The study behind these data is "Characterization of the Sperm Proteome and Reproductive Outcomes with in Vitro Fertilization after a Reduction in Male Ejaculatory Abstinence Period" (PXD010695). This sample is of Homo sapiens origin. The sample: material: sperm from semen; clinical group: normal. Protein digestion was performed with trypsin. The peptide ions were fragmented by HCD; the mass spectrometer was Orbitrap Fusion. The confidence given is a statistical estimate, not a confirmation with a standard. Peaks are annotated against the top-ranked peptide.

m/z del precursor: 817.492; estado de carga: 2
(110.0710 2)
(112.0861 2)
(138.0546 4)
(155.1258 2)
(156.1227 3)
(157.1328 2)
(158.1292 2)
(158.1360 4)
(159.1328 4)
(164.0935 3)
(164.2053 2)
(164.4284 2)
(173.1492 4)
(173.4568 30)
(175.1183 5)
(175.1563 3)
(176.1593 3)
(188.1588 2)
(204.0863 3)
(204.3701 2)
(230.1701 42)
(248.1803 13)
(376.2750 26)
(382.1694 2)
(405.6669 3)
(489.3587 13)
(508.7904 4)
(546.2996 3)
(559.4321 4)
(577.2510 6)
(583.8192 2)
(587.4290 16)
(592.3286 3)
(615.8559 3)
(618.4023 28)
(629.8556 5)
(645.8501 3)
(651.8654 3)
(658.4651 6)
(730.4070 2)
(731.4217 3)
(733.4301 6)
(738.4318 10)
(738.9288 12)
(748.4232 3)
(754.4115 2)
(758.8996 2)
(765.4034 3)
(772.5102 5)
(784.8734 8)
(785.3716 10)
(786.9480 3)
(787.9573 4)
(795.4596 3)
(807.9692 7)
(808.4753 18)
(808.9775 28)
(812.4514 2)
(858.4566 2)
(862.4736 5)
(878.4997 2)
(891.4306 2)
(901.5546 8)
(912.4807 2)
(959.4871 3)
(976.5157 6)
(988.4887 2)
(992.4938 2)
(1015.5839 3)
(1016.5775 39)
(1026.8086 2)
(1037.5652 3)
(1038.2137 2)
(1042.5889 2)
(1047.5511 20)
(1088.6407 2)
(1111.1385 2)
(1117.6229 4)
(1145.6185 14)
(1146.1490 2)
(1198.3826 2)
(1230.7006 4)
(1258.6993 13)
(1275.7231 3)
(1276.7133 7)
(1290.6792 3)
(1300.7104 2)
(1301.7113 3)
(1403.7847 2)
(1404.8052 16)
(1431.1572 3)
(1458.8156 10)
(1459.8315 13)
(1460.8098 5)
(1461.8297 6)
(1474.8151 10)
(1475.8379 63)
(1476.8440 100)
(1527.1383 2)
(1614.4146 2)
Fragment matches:
| m/z | ion |
|---|---|
| 376.28 | y1 |
| 489.36 | y2 |
| 618.40 | y3 |
| 733.43 | y4 |
| 862.47 | y5 |
| 976.52 | y6 |
| 1047.55 | y7 |
| 587.43 | b1 |
| 658.47 | b2 |
| 772.51 | b3 |
| 901.55 | b4 |
| 1016.58 | b5 |
| 508.79 | b5^2 |
| 1145.62 | b6 |
| 1258.70 | b7 |
| 629.86 | b7^2 |
| 959.49 | y6-NH3 |
| 559.43 | a1 |
| 1117.62 | a6 |
| 808.98 | p-NH3^2 |
| 230.17 | whole tag |
Best hit: [TMT6plex]-K[TMT6plex]ANEDELK[TMT6plex] (confidence 99%)
PTMs: a TMT 6/10/11-plex tag on the N-terminus, a TMT 6/10/11-plex tag on K1 and a TMT 6/10/11-plex tag on K8
Molecular formula: C63[13C]12H127N14[15N]3O22
Theoretical neutral mass: 1632.9655 Da
Protein: 26S proteasome non-ATPase regulatory subunit 6 (PSMD6, Q15008)
Location: 75-82